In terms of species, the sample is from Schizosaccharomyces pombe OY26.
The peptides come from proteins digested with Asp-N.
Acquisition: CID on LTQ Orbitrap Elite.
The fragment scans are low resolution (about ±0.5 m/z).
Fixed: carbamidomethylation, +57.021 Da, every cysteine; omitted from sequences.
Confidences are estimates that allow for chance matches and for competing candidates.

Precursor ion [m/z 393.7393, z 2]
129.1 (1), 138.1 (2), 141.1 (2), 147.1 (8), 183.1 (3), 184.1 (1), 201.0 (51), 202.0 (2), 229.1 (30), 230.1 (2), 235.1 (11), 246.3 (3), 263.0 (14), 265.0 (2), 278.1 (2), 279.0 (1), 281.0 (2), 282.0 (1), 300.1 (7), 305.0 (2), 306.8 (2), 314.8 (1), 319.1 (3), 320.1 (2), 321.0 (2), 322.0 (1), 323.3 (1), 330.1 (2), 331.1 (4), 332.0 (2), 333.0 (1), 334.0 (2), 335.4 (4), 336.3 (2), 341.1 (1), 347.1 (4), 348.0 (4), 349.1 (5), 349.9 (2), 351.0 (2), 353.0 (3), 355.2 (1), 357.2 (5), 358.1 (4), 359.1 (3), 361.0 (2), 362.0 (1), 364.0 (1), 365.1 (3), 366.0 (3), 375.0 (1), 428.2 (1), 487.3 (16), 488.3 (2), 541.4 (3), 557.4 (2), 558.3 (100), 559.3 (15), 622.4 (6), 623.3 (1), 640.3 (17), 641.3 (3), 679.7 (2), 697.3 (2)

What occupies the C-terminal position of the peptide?
Alanine, i.e. A.

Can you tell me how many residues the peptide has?
8 residues in total.

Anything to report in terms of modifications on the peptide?
The answer is no.

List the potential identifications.
DLAKLVGA
Reliability: 99%

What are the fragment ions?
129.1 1 ?
138.1 2 ?
141.1 2 ?
147.1 8 y2
183.1 3 ?
184.1 1 ?
201.0 51 a2
202.0 2 ?
229.1 30 b2
230.1 2 ?
235.1 11 ?
246.3 3 y3
263.0 14 ?
265.0 2 ?
278.1 2 ?
279.0 1 ?
281.0 2 ?
282.0 1 ?
300.1 7 b3
305.0 2 ?
306.8 2 ?
314.8 1 ?
319.1 3 ?
320.1 2 ?
321.0 2 ?
322.0 1 ?
323.3 1 ?
330.1 2 ?
331.1 4 ?
332.0 2 ?
333.0 1 ?
334.0 2 ?
335.4 4 ?
336.3 2 ?
341.1 1 ?
347.1 4 ?
348.0 4 ?
349.1 5 ?
349.9 2 ?
351.0 2 ?
353.0 3 ?
355.2 1 ?
357.2 5 ?
358.1 4 ?
359.1 3 ?
361.0 2 ?
362.0 1 ?
364.0 1 ?
365.1 3 ?
366.0 3 ?
375.0 1 ?
428.2 1 ?
487.3 16 y5
488.3 2 y5 M+1
541.4 3 ?
557.4 2 ?
558.3 100 y6
559.3 15 y6 M+1
622.4 6 b6-H2O
623.3 1 b6-H2O M+1
640.3 17 b6
641.3 3 b6 M+1
679.7 2 ?
697.3 2 b7

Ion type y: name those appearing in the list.
y2, y3, y5 and y6.

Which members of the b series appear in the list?
b2, b3, b6 and b7.

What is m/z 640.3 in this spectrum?
The peak at m/z 640.3 is the ion b6, which here means the first 6 residues (DLAKLV), charge 1+.

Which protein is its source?
Uncharacterized urease accessory protein ureG-like (SPCPB16A4.05c, Q96WV0), residues 232 to 239.